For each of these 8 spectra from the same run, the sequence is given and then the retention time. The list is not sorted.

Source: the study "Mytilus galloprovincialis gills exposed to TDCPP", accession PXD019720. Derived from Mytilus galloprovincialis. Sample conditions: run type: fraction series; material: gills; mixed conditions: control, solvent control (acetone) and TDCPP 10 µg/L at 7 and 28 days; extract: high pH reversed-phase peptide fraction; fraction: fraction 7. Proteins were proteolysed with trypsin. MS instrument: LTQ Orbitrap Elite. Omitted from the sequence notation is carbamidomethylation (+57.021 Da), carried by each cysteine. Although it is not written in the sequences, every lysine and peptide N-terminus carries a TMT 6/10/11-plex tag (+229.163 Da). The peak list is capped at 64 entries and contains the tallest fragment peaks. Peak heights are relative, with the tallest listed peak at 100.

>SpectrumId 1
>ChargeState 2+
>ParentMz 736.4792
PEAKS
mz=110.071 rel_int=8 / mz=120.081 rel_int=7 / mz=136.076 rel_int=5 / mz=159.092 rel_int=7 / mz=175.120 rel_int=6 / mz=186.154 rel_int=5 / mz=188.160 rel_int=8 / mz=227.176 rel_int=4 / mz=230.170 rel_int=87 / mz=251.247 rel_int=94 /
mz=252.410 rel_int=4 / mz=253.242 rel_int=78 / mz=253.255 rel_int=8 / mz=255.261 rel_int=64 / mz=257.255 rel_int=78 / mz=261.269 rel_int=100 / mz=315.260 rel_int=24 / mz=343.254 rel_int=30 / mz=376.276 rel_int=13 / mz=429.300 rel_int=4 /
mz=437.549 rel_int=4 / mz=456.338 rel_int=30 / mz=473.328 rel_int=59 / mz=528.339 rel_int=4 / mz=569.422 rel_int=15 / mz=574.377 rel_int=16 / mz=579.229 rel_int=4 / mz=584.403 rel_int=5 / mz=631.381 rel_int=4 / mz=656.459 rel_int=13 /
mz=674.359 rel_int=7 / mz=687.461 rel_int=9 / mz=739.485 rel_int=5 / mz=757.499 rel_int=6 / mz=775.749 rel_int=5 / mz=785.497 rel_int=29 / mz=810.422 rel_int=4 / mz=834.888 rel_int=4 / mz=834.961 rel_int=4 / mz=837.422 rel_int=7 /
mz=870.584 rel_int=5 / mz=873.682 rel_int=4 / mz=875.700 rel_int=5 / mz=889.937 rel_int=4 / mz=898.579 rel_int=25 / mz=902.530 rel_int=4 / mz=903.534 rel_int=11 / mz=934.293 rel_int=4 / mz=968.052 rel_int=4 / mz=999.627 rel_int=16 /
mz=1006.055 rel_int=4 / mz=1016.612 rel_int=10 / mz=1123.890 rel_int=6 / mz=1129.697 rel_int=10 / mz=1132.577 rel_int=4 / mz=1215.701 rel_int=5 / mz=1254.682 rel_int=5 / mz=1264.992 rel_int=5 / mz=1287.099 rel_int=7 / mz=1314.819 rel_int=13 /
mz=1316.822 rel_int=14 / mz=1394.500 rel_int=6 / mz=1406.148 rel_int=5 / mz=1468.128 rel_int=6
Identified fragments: {"230.170": "intact tag", "473.328": "y2", "343.254": "b1", "456.338": "b2", "785.497": "b5", "898.579": "b6", "315.260": "a1", "574.377": "y3", "999.627": "b7", "569.422": "b3", "656.459": "b4", "376.276": "y1", "903.534": "y6", "1129.697": "y8", "1016.612": "y7", "687.461": "y4", "757.499": "a5", "870.584": "a6"}
Peptide: IILSEITPK
Certainty: 99%
Could also be: none found
Recorded at 150.6 min

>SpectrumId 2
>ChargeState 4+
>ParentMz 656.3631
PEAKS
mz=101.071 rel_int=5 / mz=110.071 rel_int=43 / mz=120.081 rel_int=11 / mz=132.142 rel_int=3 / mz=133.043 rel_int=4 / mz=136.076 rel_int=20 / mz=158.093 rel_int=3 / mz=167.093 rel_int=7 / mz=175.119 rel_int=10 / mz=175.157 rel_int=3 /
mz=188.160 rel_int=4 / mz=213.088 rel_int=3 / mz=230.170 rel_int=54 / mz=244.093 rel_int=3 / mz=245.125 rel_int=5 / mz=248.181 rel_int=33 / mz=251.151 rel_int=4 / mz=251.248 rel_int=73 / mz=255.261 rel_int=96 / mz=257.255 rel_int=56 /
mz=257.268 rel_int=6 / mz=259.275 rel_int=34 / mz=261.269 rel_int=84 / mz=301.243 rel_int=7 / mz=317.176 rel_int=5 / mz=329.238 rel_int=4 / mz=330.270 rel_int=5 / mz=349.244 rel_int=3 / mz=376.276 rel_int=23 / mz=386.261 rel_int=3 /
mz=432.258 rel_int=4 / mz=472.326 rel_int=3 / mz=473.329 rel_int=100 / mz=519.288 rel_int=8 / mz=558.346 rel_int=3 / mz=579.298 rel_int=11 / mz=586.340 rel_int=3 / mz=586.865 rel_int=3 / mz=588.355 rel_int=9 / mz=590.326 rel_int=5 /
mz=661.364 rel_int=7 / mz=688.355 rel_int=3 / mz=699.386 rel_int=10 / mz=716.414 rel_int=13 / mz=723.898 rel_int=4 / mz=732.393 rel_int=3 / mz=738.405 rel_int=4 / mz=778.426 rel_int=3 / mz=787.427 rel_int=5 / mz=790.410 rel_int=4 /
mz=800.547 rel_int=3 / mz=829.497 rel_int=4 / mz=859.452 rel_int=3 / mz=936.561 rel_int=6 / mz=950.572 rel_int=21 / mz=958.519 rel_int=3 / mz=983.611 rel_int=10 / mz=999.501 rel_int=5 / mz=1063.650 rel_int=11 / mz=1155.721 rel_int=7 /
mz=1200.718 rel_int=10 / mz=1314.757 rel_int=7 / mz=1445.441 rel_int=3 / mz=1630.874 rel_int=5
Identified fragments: {"473.329": "y2", "230.170": "intact tag", "110.071": "H immonium", "376.276": "y1", "950.572": "b4", "136.076": "Y immonium", "716.414": "y4", "120.081": "F immonium", "1063.650": "b5", "1200.718": "b6", "699.386": "y4-NH3", "588.355": "y3", "1314.757": "b7", "1630.874": "b10", "101.071": "Q immonium", "787.427": "b9^2", "133.043": "C(cam) immonium", "829.497": "y5", "778.426": "b9-H2O^2", "349.244": "a1"}
Peptide: FKTDLHNCVGYIQDPK
Certainty: 99%
Could also be: none found
Recorded at 113.6 min

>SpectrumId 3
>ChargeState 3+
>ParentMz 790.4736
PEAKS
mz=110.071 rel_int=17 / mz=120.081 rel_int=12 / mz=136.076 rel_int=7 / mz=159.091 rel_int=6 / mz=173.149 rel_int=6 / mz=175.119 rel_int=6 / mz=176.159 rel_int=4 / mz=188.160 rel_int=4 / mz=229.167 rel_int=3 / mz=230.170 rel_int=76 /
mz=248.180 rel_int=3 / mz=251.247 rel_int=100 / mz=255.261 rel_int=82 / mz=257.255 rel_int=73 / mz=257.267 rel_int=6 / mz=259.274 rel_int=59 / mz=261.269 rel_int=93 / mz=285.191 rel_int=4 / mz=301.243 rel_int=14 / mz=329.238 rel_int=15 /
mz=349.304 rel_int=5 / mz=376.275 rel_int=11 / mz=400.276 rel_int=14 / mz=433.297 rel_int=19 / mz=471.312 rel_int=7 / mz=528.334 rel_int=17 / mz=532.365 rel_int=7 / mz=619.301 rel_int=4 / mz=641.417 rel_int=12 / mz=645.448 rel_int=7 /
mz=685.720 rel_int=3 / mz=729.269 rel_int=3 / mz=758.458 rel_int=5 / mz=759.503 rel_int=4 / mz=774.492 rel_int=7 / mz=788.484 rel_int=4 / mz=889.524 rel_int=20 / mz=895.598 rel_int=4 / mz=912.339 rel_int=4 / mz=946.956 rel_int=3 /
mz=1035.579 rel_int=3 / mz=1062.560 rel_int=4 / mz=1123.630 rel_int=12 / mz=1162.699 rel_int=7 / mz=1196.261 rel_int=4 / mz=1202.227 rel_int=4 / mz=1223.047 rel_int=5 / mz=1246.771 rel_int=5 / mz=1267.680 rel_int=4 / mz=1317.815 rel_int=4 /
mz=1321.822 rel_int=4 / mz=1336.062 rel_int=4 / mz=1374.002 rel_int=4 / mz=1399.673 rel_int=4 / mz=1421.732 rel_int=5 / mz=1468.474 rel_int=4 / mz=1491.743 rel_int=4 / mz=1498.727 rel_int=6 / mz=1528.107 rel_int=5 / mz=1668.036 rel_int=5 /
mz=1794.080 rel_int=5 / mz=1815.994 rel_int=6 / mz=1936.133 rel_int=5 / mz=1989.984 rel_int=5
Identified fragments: {"230.170": "intact tag", "889.524": "b7", "433.297": "y2", "528.334": "b4", "329.238": "b1", "400.276": "b2", "301.243": "a1", "1123.630": "b9", "641.417": "b5", "120.081": "F immonium", "376.275": "y1", "532.365": "y3", "136.076": "Y immonium", "645.448": "y4", "774.492": "y5", "471.312": "b3", "1246.771": "y7", "1317.815": "y8", "788.484": "b6"}
Peptide: VAAGIFTYAKDELVGK
Certainty: 99%
Could also be: none found
Recorded at 183.2 min

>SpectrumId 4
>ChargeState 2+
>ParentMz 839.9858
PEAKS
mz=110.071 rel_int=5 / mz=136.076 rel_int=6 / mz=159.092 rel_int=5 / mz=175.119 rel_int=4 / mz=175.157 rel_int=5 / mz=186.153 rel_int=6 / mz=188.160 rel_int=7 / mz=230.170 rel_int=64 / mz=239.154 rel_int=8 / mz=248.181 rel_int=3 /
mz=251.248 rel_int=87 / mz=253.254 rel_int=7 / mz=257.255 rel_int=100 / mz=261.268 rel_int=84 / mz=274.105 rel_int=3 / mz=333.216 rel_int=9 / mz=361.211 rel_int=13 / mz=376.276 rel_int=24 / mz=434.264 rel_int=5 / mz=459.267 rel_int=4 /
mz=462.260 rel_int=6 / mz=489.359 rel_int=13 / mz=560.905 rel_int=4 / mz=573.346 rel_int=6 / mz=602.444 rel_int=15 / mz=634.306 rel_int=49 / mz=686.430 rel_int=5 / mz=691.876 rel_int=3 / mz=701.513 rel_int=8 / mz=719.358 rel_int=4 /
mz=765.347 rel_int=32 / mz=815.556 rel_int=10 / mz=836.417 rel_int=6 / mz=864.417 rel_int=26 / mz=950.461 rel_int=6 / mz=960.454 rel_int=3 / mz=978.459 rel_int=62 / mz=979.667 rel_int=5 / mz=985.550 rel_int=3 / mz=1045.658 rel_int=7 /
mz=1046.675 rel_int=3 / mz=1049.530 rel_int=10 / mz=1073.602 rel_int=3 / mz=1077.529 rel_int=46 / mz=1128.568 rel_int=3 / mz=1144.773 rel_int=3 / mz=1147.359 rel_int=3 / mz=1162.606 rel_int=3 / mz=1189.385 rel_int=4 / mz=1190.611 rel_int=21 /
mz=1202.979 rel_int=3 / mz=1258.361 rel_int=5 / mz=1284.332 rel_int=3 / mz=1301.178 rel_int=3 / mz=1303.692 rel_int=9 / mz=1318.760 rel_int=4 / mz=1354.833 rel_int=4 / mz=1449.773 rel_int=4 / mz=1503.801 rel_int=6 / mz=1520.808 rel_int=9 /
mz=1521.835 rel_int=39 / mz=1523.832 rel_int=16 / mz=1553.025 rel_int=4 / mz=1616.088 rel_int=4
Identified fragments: {"230.170": "intact tag", "978.459": "b7", "634.306": "b4", "1077.529": "b8", "765.347": "b5", "864.417": "b6", "376.276": "y1", "1190.611": "b9", "602.444": "y3", "489.359": "y2", "361.211": "b1", "1049.530": "a8", "815.556": "y5", "333.216": "a1", "1303.692": "b10", "701.513": "y4", "1045.658": "y7", "462.260": "b2", "950.461": "a7", "836.417": "a6", "434.264": "a2", "1318.760": "y10", "960.454": "b7-H2O", "274.105": "TGD internal"}
Peptide: MTGDMVNVILK
Certainty: 99%
Could also be: none found
Recorded at 163.2 min

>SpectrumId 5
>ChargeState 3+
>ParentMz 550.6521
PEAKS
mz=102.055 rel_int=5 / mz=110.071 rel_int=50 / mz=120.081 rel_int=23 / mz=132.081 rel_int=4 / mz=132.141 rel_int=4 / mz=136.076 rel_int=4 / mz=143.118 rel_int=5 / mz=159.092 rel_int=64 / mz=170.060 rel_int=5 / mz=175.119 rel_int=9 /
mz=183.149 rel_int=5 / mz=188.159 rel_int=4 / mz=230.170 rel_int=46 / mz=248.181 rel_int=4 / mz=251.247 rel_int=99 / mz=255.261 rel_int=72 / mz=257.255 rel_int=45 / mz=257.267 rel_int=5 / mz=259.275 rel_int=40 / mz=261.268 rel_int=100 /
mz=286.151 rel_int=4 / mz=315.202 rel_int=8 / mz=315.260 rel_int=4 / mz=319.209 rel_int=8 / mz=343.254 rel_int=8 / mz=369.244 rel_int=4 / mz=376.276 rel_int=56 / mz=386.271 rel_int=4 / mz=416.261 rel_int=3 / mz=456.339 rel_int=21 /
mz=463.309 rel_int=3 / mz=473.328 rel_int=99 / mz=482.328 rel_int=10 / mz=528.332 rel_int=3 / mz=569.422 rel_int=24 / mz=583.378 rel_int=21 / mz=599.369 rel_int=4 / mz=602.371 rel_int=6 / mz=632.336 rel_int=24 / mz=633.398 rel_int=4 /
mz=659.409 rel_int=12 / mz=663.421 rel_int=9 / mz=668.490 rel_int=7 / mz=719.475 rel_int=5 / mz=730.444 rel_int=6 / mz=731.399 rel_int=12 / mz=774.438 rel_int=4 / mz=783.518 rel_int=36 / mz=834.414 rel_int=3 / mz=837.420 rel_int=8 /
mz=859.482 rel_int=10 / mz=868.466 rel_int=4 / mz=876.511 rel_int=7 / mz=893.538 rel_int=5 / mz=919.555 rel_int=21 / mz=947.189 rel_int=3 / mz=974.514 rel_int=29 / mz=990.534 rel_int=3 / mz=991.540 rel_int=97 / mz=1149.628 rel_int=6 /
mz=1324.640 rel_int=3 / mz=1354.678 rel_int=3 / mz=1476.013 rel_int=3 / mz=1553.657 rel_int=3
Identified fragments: {"473.328": "y2", "991.540": "b6", "159.092": "W immonium", "376.276": "y1", "230.170": "intact tag", "974.514": "b6-NH3", "120.081": "F immonium", "583.378": "b3-NH3", "659.409": "y3", "482.328": "b2-NH3", "859.482": "b5-NH3", "876.511": "b5", "730.444": "b4-NH3", "102.055": "E immonium", "386.271": "b1", "774.438": "y4"}
Peptide: RITFEDWPK
Certainty: 99%
Could also be: none found
Further peaks fit a co-eluting peptide: LLLVDHVSEIQR (3+, m/z 551.00): y1 175.119, y3 416.261, b2 456.339, b3 569.422, y5 632.336, b4 668.490, y6 731.399, b5 783.518, y7 868.466
Recorded at 122.8 min

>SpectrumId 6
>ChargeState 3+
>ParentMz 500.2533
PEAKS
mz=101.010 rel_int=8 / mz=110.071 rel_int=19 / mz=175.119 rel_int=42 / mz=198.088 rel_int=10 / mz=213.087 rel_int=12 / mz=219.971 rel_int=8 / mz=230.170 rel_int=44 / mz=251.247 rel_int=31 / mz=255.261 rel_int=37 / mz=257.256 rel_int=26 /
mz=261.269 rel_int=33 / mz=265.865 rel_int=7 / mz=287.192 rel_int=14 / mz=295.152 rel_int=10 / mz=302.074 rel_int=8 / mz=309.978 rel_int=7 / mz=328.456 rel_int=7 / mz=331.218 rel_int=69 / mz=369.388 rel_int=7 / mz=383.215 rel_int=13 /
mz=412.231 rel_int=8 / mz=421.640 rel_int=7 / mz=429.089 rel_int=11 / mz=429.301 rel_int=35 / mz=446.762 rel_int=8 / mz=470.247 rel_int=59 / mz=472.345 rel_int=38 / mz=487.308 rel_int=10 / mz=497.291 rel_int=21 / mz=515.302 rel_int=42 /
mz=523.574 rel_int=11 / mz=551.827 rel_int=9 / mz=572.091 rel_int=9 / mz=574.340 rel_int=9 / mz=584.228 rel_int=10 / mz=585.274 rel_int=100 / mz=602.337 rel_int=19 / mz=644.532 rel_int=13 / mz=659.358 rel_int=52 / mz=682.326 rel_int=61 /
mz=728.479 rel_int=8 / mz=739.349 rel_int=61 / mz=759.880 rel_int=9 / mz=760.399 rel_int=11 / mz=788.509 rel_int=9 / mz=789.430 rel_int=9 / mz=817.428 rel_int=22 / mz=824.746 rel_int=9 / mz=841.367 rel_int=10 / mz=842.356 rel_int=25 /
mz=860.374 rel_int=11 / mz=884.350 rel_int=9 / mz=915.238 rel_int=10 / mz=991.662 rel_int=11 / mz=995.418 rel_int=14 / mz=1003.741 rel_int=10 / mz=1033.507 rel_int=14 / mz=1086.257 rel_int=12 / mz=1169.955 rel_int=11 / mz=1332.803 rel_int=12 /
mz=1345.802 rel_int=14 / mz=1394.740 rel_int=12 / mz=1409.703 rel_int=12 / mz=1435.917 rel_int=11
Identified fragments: {"585.274": "y5", "331.218": "b1", "682.326": "y6", "739.349": "y7", "470.247": "y4", "659.358": "b5", "230.170": "intact tag", "515.302": "b3", "175.119": "y1", "817.428": "b7", "497.291": "b3-H2O", "110.071": "H immonium", "602.337": "b4", "383.215": "y3", "213.087": "PD internal", "760.399": "b6", "295.152": "y2-NH3", "487.308": "a3", "789.430": "a7", "574.340": "a4"}
Peptide: TPSSGTGPDSAHR
Certainty: 99%
Could also be: none found
Recorded at 22.1 min

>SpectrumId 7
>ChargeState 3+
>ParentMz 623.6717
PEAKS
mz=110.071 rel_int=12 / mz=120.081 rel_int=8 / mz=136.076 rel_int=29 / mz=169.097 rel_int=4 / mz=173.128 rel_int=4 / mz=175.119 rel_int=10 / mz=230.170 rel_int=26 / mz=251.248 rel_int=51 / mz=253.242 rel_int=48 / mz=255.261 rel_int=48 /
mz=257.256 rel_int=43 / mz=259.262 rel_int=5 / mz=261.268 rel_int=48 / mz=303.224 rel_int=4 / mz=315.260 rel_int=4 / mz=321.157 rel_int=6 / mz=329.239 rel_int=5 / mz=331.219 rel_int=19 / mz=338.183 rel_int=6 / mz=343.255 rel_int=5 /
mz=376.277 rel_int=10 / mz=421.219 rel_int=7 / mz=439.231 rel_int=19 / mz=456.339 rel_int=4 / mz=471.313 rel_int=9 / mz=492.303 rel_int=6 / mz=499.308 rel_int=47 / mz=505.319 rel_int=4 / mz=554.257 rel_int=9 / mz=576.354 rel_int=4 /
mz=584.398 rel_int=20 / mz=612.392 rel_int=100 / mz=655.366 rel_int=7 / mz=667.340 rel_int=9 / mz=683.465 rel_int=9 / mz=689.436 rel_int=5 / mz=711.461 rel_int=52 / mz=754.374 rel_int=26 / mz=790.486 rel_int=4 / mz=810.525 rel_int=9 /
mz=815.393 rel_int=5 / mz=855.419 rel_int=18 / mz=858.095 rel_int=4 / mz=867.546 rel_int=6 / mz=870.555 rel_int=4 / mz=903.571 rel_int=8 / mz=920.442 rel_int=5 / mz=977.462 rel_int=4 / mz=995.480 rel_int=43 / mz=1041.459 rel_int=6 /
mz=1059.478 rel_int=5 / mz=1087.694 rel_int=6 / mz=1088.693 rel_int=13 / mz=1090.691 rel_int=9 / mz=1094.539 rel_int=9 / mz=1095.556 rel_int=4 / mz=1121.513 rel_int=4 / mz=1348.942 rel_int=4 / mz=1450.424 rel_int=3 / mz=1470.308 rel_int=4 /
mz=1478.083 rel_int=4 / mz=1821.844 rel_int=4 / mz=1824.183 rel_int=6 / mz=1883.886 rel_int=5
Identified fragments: {"612.392": "b4", "711.461": "b5", "499.308": "b3", "995.480": "y9-CH4SO", "136.076": "Y immonium", "754.374": "y6", "230.170": "intact tag", "584.398": "a4", "439.231": "y3", "331.219": "b1", "855.419": "y7", "175.119": "y1", "667.340": "y5", "554.257": "y4", "810.525": "b6", "683.465": "a5", "471.313": "a3", "421.219": "y3-H2O", "867.546": "b7", "1041.459": "y9-H2O", "338.183": "y2", "321.157": "y2-NH3", "1059.478": "y9", "303.224": "a1", "169.097": "PA internal"}
Peptide: TPALVVGM[Oxidation]TSLDTYR
Certainty: 99%
Could also be: none found
Recorded at 134.8 min

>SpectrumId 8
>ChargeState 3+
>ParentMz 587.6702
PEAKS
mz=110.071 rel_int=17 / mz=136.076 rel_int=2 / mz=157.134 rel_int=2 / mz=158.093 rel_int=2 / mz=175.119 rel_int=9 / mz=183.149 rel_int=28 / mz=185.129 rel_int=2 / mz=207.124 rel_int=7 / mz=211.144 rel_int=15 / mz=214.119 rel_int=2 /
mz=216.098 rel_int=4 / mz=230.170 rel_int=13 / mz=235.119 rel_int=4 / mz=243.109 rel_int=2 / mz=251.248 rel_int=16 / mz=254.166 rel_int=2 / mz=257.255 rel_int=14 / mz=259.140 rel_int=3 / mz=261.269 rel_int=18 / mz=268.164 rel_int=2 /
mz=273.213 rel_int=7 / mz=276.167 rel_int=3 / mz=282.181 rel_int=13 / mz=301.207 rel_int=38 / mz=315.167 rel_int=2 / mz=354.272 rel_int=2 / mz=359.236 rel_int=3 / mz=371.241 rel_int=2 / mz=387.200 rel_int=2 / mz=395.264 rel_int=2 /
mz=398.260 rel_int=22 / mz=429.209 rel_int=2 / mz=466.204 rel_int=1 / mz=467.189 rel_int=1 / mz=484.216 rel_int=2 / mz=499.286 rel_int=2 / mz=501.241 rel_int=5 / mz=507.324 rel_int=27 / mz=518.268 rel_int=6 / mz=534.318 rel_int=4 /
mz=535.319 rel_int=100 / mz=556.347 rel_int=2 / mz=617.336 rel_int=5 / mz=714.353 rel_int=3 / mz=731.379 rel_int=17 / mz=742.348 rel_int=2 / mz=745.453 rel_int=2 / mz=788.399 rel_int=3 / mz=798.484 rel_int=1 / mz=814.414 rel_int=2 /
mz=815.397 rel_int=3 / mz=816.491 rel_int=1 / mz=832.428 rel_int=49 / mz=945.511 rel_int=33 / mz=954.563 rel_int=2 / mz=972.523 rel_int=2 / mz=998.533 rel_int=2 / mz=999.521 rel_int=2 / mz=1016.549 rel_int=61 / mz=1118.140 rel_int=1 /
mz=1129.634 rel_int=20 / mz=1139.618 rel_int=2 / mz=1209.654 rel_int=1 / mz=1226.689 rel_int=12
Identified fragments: {"535.319": "b3", "1016.549": "y9", "832.428": "y7", "301.207": "b1", "945.511": "y8", "183.149": "PL-CO internal", "507.324": "a3", "398.260": "b2", "1129.634": "y10", "731.379": "y6", "110.071": "H immonium", "211.144": "PL internal", "230.170": "intact tag", "282.181": "PLA internal", "1226.689": "y11", "175.119": "y1", "207.124": "PH-CO internal", "273.213": "a1", "518.268": "y4", "617.336": "y5", "501.241": "y4-NH3", "216.098": "TN internal", "235.119": "PH internal", "259.140": "y2-NH3", "714.353": "y6-NH3", "815.397": "y7-NH3", "276.167": "y2", "387.200": "y3-NH3", "243.109": "NQ internal", "268.164": "b3^2", "814.414": "y7-H2O", "998.533": "y9-H2O", "158.093": "y1-NH3", "999.521": "y9-NH3", "214.119": "NV internal", "157.134": "LA-CO internal", "395.264": "PLAI internal", "315.167": "TNV internal", "745.453": "b5", "429.209": "TNVN internal", "185.129": "LA internal", "1209.654": "y11-NH3", "816.491": "b6", "798.484": "b6-H2O"}
Peptide: APHPLAITNVNQTR
Certainty: 99%
Could also be: none found
Recorded at 75.2 min